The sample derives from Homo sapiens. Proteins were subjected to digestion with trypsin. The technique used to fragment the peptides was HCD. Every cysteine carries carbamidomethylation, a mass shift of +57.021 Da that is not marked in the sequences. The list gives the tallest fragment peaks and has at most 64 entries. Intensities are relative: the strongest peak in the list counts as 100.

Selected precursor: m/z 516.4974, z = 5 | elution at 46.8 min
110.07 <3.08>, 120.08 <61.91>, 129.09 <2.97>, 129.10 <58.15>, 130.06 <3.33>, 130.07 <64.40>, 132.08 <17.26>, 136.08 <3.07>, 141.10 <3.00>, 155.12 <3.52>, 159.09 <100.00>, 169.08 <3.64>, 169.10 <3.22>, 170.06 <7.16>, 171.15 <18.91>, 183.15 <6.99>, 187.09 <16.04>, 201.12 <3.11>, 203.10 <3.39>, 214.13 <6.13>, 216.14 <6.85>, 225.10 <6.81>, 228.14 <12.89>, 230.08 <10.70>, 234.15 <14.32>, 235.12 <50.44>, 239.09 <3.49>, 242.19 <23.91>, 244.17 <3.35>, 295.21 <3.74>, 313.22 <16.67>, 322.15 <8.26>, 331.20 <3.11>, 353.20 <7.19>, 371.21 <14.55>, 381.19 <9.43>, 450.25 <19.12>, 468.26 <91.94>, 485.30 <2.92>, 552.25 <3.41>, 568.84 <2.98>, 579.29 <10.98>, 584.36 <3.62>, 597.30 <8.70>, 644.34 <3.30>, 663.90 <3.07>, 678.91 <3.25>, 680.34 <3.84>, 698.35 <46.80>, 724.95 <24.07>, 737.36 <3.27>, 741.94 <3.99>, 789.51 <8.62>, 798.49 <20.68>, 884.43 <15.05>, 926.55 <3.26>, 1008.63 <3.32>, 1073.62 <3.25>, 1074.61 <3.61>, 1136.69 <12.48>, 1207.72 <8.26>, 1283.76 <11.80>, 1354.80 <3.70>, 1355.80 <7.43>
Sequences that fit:
  IKAPLSKVRLVDAGFVWTEPHSK, 0.90
Modifications: none | Formula: C120H192N32O31 | Mass error: +2.9 ppm | Taxon: Homo sapiens | Precursor neutral mass: 2577.451 Da
Peak identities:
110.07 <3.08> [imm(H)], 120.08 <61.91> [imm(F)], 129.09 <2.97> [n/a], 129.10 <58.15> [y1-H2O], 130.06 <3.33> [n/a], 130.07 <64.40> [n/a], 132.08 <17.26> [n/a], 136.08 <3.07> [n/a], 141.10 <3.00> [int. AP-CO], 155.12 <3.52> [n/a], 159.09 <100.00> [imm(W)], 169.08 <3.64> [n/a], 169.10 <3.22> [int. AP], 170.06 <7.16> [n/a], 171.15 <18.91> [n/a], 183.15 <6.99> [n/a], 187.09 <16.04> [n/a], 201.12 <3.11> [int. LS], 203.10 <3.39> [n/a], 214.13 <6.13> [n/a], 216.14 <6.85> [y2-H2O], 225.10 <6.81> [int. HS], 228.14 <12.89> [n/a], 230.08 <10.70> [n/a], 234.15 <14.32> [y2], 235.12 <50.44> [int. PH], 239.09 <3.49> [n/a], 242.19 <23.91> [b2], 244.17 <3.35> [n/a], 295.21 <3.74> [b3-H2O], 313.22 <16.67> [b3], 322.15 <8.26> [int. PHS], 331.20 <3.11> [n/a], 353.20 <7.19> [y3-H2O], 371.21 <14.55> [y3], 381.19 <9.43> [n/a], 450.25 <19.12> [y4-H2O], 468.26 <91.94> [y4], 485.30 <2.92> [n/a], 552.25 <3.41> [n/a], 568.84 <2.98> [n/a], 579.29 <10.98> [y5-H2O], 584.36 <3.62> [n/a], 597.30 <8.70> [y5], 644.34 <3.30> [n/a], 663.90 <3.07> [n/a], 678.91 <3.25> [n/a], 680.34 <3.84> [y6-H2O], 698.35 <46.80> [y6], 724.95 <24.07> [b14(2+)], 737.36 <3.27> [n/a], 741.94 <3.99> [n/a], 789.51 <8.62> [n/a], 798.49 <20.68> [b15(2+)], 884.43 <15.05> [y7], 926.55 <3.26> [n/a], 1008.63 <3.32> [n/a], 1073.62 <3.25> [n/a], 1074.61 <3.61> [n/a], 1136.69 <12.48> [n/a], 1207.72 <8.26> [n/a], 1283.76 <11.80> [n/a], 1354.80 <3.70> [n/a], 1355.80 <7.43> [n/a]